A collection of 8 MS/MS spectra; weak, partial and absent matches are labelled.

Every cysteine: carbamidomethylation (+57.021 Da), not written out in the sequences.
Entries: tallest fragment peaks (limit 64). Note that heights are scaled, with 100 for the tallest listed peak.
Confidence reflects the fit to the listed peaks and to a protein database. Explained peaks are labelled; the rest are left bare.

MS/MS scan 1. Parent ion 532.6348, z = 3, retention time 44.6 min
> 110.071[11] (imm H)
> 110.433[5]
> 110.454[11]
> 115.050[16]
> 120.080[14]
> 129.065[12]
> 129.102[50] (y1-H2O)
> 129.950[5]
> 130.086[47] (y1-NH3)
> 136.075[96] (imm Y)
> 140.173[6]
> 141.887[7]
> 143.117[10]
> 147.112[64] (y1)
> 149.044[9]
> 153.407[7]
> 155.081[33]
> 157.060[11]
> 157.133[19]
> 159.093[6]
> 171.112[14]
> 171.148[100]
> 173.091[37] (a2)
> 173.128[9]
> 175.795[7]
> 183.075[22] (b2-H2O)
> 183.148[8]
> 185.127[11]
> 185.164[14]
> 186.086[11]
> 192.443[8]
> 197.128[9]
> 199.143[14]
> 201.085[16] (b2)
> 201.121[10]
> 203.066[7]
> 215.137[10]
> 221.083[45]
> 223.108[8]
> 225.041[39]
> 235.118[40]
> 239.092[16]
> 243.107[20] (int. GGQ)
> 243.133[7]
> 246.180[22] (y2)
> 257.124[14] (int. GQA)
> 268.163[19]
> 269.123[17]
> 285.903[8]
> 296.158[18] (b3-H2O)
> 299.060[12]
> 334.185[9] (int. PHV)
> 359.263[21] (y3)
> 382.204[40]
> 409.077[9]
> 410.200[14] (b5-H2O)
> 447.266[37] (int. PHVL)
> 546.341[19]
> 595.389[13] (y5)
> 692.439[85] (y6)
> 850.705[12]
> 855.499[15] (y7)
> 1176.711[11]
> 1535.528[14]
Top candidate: EALGGQALYPHVLVK picked at isotope +1 [very likely]
Modified residues: none | Calculated monoisotopic mass: 1593.8879 Da | Protein: Heterogeneous nuclear ribonucleoprotein U-like protein 1 (HNRNPUL1, Q9BUJ2) | Observed mass: 1594.883 Da (M+1 peak)

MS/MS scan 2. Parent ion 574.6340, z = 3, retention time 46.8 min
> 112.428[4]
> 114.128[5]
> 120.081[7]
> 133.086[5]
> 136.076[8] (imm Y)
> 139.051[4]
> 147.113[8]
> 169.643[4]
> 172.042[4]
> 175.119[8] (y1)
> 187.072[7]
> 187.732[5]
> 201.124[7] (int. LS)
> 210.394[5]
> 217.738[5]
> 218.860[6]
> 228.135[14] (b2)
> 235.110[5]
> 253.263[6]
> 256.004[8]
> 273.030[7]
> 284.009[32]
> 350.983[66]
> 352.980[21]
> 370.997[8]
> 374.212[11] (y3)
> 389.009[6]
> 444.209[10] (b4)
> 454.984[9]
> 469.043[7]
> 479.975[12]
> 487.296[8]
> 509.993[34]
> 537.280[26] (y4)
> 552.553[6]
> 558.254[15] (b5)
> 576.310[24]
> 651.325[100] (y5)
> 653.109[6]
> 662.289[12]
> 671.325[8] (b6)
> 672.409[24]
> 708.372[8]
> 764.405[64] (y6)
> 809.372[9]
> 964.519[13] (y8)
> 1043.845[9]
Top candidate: VQDTNLSSLINYQAR [near certain]
Modified residues: none | Calculated monoisotopic mass: 1720.8744 Da | Precursor error: +3.3 ppm | Protein: Coiled-coil domain-containing protein 185 (CCDC185, Q8N715) | Observed mass: 1720.880 Da

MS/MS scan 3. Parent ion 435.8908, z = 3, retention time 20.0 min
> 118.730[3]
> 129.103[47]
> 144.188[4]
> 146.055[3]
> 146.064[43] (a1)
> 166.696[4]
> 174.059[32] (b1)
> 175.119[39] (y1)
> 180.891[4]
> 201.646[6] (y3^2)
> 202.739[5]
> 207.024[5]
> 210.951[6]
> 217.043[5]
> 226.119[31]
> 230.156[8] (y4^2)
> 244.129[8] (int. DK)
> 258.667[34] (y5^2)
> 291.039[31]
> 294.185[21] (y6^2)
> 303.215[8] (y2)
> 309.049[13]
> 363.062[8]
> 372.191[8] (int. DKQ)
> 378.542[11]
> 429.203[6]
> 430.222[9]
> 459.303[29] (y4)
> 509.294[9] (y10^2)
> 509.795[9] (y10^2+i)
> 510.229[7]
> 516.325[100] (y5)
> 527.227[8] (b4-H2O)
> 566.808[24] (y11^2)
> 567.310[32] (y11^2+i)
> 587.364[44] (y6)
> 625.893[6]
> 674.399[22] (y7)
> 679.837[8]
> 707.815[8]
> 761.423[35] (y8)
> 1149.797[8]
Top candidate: (+42.01)-MDKQSSAGGVKR [near certain]
Modified residues: acetylation on the N-terminus | Calculated monoisotopic mass: 1304.6507 Da | Precursor error: -0.1 ppm | Observed mass: 1304.651 Da

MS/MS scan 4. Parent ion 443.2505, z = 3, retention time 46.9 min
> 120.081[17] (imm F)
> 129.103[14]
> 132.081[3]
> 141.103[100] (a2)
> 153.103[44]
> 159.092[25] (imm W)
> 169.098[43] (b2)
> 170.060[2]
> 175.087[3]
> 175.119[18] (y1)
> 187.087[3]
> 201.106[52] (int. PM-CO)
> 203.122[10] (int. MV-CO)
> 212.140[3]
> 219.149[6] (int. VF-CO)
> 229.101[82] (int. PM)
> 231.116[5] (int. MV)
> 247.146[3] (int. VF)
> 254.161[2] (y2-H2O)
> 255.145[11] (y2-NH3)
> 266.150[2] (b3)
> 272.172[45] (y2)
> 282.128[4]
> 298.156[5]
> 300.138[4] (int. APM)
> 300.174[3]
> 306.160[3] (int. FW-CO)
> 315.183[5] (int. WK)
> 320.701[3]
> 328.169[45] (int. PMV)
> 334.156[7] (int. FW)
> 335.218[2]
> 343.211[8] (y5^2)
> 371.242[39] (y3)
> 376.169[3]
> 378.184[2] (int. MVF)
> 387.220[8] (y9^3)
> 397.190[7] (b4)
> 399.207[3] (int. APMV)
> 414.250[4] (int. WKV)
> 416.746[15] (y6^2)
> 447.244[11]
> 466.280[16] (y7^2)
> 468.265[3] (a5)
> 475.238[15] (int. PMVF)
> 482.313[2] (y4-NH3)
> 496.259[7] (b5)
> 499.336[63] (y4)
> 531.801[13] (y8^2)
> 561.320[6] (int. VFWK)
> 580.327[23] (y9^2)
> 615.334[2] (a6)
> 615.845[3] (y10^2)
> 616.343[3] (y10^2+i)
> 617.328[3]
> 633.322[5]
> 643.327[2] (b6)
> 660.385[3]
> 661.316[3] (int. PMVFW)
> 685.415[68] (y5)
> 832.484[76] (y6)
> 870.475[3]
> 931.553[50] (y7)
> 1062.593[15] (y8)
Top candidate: PAPMVFWKVPR [near certain]
Modified residues: none | Calculated monoisotopic mass: 1326.7271 Da | Precursor error: +1.9 ppm | Protein: OX-2 membrane glycoprotein (CD200, P41217) | Observed mass: 1326.730 Da

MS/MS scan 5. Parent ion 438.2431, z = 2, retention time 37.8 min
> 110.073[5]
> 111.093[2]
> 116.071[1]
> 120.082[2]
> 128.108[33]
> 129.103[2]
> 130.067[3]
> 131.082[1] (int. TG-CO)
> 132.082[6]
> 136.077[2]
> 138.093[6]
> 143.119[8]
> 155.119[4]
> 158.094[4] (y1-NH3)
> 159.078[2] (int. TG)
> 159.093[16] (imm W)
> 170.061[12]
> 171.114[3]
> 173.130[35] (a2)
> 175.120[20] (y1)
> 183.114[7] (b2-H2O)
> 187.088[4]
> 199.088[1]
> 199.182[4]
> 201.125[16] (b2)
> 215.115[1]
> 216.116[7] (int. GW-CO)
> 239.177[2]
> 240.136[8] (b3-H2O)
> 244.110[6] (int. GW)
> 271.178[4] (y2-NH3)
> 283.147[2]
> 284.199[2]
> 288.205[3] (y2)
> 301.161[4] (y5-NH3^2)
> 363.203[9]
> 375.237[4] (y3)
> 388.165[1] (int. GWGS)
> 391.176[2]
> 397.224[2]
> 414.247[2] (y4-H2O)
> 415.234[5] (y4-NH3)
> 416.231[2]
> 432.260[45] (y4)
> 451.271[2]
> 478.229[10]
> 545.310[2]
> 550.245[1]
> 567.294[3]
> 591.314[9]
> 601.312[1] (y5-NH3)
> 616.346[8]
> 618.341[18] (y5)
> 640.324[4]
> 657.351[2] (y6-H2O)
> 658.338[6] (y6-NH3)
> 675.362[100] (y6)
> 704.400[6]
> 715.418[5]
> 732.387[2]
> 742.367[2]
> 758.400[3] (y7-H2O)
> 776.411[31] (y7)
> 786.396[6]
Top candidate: VTGWGSLR [near certain]
Modified residues: none | Calculated monoisotopic mass: 874.4661 Da | Precursor error: +6.3 ppm | Protein: Serine protease 33 (PRSS33, Q8NF86) | Observed mass: 874.472 Da

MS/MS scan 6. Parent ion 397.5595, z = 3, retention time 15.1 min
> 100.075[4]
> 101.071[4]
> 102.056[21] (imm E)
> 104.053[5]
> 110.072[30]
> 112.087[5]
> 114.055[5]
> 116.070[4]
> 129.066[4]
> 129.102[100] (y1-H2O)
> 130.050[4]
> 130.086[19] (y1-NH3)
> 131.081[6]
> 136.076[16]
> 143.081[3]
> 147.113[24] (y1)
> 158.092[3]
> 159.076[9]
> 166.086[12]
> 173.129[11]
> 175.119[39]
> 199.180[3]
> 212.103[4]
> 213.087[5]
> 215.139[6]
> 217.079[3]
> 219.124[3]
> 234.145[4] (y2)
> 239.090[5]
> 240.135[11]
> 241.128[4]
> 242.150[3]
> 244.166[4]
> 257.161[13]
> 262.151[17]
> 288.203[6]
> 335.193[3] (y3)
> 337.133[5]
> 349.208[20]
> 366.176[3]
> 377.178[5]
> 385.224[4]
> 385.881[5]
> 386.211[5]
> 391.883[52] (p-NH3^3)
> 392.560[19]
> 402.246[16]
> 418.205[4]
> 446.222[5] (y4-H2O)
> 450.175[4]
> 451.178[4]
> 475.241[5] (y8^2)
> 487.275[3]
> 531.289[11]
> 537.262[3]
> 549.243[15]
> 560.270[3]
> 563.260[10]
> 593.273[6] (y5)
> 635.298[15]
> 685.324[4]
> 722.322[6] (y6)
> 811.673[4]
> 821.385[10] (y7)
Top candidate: KLKVEEETSK [near certain]
Modified residues: none | Calculated monoisotopic mass: 1189.6554 Da | Precursor error: +1.1 ppm | Protein: S1 RNA-binding domain-containing protein 1 (SRBD1, Q8N5C6) | Observed mass: 1189.657 Da

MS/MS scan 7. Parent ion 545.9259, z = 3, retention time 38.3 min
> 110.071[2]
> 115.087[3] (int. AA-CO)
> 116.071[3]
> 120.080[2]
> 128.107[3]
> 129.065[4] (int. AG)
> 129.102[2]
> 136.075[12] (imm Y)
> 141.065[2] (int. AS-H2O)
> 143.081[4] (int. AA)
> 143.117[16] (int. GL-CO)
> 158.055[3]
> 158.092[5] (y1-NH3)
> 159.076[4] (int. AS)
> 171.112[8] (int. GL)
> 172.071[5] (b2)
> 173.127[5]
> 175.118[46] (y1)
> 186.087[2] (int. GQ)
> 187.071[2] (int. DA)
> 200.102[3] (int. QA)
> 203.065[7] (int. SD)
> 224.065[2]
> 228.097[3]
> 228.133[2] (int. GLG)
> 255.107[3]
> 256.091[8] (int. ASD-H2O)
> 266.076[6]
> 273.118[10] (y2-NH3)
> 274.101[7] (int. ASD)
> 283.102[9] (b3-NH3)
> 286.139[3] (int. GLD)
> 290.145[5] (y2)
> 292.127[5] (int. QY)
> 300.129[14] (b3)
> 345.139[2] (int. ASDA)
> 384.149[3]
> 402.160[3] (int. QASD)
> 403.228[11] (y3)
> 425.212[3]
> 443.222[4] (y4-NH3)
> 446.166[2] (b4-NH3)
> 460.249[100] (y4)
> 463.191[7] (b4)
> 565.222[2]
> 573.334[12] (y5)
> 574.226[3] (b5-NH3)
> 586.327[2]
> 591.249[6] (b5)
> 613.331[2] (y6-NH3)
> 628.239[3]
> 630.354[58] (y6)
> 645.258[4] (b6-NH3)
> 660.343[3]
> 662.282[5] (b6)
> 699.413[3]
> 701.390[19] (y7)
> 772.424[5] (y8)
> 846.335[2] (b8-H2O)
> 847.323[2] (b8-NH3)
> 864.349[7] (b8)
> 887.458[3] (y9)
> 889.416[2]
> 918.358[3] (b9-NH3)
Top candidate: NGQYQASDAAGLGLDR [near certain]
Modified residues: none | Calculated monoisotopic mass: 1634.7649 Da | Precursor error: -5.5 ppm | Protein: Chondroitin sulfate N-acetylgalactosaminyltransferase 1 (CSGALNACT1, Q8TDX6) | Observed mass: 1634.756 Da

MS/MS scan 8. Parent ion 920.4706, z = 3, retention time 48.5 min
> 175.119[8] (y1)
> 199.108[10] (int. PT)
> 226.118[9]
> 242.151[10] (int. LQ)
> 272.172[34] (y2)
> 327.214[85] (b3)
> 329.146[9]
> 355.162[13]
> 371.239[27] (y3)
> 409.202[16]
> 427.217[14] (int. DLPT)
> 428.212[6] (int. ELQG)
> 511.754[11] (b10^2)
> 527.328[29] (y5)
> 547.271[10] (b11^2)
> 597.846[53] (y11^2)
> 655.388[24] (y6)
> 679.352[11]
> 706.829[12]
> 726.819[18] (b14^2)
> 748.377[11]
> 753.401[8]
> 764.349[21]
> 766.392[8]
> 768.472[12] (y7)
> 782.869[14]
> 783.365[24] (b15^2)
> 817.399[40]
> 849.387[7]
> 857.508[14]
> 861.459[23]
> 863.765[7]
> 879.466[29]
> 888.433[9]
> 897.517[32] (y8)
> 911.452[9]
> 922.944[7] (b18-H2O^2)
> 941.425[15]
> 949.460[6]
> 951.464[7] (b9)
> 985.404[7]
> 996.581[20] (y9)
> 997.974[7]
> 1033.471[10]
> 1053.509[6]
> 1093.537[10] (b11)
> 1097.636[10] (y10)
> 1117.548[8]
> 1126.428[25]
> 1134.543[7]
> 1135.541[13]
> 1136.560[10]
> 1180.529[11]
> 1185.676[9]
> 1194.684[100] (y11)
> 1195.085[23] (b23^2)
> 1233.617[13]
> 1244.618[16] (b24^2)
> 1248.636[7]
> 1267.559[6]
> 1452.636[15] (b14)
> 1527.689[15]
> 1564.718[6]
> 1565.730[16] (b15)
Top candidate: RAVPPNNSN(+0.98)AAEDDLPTVELQGVVPR [toss-up] / RAVPPNN(+0.98)SNAAEDDLPTVELQGVVPR [long shot] / RAVPPN(+0.98)NSNAAEDDLPTVELQGVVPR [long shot]
Protein: Coagulation factor XIII A chain (F13A1, P00488) | Observed mass: 2758.390 Da

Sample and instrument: Species: Homo sapiens. Digestion of the proteins employed trypsin. Fragmentation used: HCD.